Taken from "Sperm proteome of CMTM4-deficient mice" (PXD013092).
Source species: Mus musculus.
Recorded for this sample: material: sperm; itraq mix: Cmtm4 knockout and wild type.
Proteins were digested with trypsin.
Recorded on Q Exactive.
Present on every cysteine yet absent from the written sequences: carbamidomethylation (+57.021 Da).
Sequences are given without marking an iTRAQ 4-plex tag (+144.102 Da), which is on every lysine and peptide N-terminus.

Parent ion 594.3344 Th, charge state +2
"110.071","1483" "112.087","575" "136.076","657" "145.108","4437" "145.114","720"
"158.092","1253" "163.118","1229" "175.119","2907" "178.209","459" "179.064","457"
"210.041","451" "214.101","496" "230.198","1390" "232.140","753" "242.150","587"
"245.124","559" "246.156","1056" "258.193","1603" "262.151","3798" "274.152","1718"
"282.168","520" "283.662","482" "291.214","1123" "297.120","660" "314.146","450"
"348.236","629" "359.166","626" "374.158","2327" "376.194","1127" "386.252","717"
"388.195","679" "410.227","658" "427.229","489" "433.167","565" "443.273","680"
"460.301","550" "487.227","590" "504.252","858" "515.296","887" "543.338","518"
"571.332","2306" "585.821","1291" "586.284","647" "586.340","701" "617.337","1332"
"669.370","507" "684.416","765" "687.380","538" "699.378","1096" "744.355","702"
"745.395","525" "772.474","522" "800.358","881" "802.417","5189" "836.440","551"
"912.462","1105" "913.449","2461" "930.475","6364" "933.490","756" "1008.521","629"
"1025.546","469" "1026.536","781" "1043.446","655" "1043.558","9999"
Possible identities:
- LQGQLQGGSR	0.99
Precursor mass error: +0.2 ppm | Share of listed intensity explained: 54% | Backbone bonds with an ion: 8 of 9 | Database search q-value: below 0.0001 | Protein match: Conserved oligomeric Golgi complex subunit 5 (Cog5, Q8C0L8) | Taxon: Mus musculus | Observed mass: 1186.654 Da | Order not shown by the fragments: none
Marked peaks:
R-NH3 immonium	112.087
tag ion	145.108
y1-NH3	158.092
y1	175.119
a1	230.198
int. QL	242.150
y2-NH3	245.124
b1	258.193
y2	262.151
int. QGQ	314.146
y4-NH3	359.166
y4	376.194
b2	386.252
int. QGQL	427.229
b3	443.273
y5-NH3	487.227
y5	504.252
a4	543.338
b4	571.332
p-NH3^2+	585.821
y6	617.337
b5	684.416
y7	745.395
y8	802.417
y9-H2O	912.462
y9-NH3	913.449
y9	930.475